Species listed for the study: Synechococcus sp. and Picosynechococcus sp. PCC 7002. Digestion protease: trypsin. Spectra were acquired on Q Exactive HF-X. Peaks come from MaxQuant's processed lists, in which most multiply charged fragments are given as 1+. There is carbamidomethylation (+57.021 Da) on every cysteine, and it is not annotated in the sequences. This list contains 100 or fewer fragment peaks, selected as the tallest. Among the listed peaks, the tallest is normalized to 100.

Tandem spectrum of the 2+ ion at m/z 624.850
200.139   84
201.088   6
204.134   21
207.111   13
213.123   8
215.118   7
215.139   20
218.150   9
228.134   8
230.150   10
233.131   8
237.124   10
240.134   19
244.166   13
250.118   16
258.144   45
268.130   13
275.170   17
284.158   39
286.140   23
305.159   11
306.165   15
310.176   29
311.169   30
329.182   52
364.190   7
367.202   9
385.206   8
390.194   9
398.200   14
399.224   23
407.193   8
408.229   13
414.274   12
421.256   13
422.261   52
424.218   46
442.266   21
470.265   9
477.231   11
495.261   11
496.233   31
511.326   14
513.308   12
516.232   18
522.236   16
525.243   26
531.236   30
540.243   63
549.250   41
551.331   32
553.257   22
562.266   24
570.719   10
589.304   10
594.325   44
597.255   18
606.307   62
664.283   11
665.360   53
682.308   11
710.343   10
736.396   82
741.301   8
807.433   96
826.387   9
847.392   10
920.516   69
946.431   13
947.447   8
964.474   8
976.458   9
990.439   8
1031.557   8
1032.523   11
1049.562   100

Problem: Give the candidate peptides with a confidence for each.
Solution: AKELAAAGINYK
Probability correct: 0.99

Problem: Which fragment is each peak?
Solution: y10 = 1049.56, y8 = 807.43, b2 = 200.14, y7 = 736.40, y9 = 920.52, y6 = 665.36, b3 = 329.18, y3 = 424.22, int KE = 258.14, y5 = 594.33, b6-NH3²⁺ = 284.16, b3-H2O = 311.17, y2 = 310.18, b4 = 442.27, int KE-H2O = 240.13, b5 = 513.31, y10-NH3 = 1032.52, int KE-CO = 230.15, b10²⁺ = 470.27, y3-NH3 = 407.19, int IN = 228.13, y10-H2O = 1031.56, int ELAA = 385.21